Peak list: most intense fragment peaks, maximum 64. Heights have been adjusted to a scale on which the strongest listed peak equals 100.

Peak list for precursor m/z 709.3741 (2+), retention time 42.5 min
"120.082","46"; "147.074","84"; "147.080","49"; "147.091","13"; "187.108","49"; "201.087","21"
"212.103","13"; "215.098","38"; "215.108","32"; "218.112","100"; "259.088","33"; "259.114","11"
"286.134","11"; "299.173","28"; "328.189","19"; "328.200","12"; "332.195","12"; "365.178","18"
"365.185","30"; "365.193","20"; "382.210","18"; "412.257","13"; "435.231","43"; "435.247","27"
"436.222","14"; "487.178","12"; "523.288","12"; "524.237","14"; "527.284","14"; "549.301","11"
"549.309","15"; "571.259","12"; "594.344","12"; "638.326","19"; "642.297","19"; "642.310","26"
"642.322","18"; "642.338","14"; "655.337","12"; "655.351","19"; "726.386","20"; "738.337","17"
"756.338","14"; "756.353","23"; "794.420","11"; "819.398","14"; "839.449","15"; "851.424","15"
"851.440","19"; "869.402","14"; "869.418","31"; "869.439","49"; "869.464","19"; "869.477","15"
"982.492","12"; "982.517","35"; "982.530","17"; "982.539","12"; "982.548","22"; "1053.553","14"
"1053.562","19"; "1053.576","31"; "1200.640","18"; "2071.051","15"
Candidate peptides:
1. DVLDQAGGLIAFAQ | 99%
Elemental formula: C63H100N16O21
Calculated monoisotopic mass: 1416.7249 Da
Precursor error: +6.2 ppm
Share of listed intensity explained: 46%
Protein: Ceramide glucosyltransferase (UGCG, Q16739)
Location: 218-231
Neutral mass: 1416.734 Da
Order taken from the database: D1-V2, D4-Q5
Interpreted peaks:
"120.082","46" (imm(F)); "147.074","84" (y1); "147.080","49" (?); "147.091","13" (?); "187.108","49" (a2); "201.087","21" (y2-NH3)
"212.103","13" (?); "215.098","38" (b2); "215.108","32" (?); "218.112","100" (y2); "259.088","33" (?); "259.114","11" (?)
"286.134","11" (?); "299.173","28" (int AGGL); "328.189","19" (b3); "328.200","12" (?); "332.195","12" (int IAF); "365.178","18" (?)
"365.185","30" (y3); "365.193","20" (?); "382.210","18" (?); "412.257","13" (?); "435.231","43" (?); "435.247","27" (?)
"436.222","14" (y4); "487.178","12" (?); "523.288","12" (?); "524.237","14" (?); "527.284","14" (?); "549.301","11" (y5)
"549.309","15" (?); "571.259","12" (b5); "594.344","12" (?); "638.326","19" (?); "642.297","19" (?); "642.310","26" (b6)
"642.322","18" (?); "642.338","14" (?); "655.337","12" (?); "655.351","19" (?); "726.386","20" (?); "738.337","17" (b8-H2O)
"756.338","14" (?); "756.353","23" (b8); "794.420","11" (?); "819.398","14" (?); "839.449","15" (?); "851.424","15" (b9-H2O)
"851.440","19" (?); "869.402","14" (?); "869.418","31" (?); "869.439","49" (b9); "869.464","19" (?); "869.477","15" (?)
"982.492","12" (?); "982.517","35" (b10); "982.530","17" (?); "982.539","12" (?); "982.548","22" (?); "1053.553","14" (?)
"1053.562","19" (b11); "1053.576","31" (?); "1200.640","18" (b12); "2071.051","15" (?)

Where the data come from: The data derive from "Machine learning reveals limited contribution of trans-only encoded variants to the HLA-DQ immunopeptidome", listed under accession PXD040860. Species: Homo sapiens. A protease was not used on the sample before the peptides were measured. MS/MS acquired on TripleTOF 5600.